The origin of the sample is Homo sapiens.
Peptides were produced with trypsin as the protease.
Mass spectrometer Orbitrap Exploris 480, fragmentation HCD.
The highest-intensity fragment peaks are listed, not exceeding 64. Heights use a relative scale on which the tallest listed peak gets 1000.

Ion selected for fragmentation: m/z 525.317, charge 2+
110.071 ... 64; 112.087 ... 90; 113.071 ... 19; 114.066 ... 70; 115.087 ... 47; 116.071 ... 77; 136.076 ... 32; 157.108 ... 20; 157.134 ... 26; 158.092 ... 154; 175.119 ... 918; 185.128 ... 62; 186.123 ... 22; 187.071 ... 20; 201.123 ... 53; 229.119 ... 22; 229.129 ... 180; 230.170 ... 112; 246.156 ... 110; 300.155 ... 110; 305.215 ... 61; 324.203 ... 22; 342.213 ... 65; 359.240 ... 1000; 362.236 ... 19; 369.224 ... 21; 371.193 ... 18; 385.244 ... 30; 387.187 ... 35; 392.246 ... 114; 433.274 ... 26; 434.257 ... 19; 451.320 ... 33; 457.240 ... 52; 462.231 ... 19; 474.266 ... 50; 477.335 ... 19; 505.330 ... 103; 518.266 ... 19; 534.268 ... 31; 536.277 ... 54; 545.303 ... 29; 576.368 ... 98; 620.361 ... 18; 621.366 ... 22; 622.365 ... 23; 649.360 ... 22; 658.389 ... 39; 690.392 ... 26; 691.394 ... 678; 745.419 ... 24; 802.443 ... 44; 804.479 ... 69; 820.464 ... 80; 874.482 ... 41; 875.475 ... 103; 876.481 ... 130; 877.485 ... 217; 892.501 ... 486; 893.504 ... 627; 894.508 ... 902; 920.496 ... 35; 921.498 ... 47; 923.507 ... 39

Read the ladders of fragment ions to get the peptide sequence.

The neutral mass calculated from the precursor m/z 525.317 and charge 2+ is 1048.619 Da.

The y series is read from the C-terminus and starts from water plus a proton (19.018):
y1 175.119: +156.101 = R
y2 246.156: +71.037 = A
y3 359.240: +113.084 = L/I
y4 474.266: +115.026 = D
y5 545.303: +71.037 = A
y6 658.389: +113.086 = L/I
From the end of the y ladder to the whole peptide (MH+): 391.24 = S with the terminal +304.21

b ions read from the N-terminal end; the starting point is a proton (1.007):
b1 392.246: +391.239 = S with the terminal +304.21
b2 505.330: +113.084 = L/I
b3 576.368: +71.038 = A
b4 691.394: +115.026 = D
b5 804.479: +113.085 = L/I
(MH+ - H2O) less the final b ion: 227.14 = a gap that fits A + R, or L/I + N, or Q + V (order open)

The peptide comes out as (tmtpro)-SLADIAR, calculated mass 1048.620 Da. The ladders do not distinguish L from I.

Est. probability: 0.99
Peak assignments: 175.119 y1, 246.156 y2, 359.240 y3, 474.266 y4, 545.303 y5, 658.389 y6, 392.246 b1, 505.330 b2, 576.368 b3, 691.394 b4, 804.479 b5, 157.108 y1-H2O, 158.092 y1-NH3, 229.129 y2-NH3, 342.213 y3-NH3, 457.240 y4-NH3, 477.335 a2, 157.134 LA-CO internal, 185.128 LA internal, 187.071 AD internal, 201.123 DI-CO internal, 229.119 DI internal, 300.155 LAD internal, 371.193 ADIA internal, 112.087 immonium R-NH3, 305.215 whole tag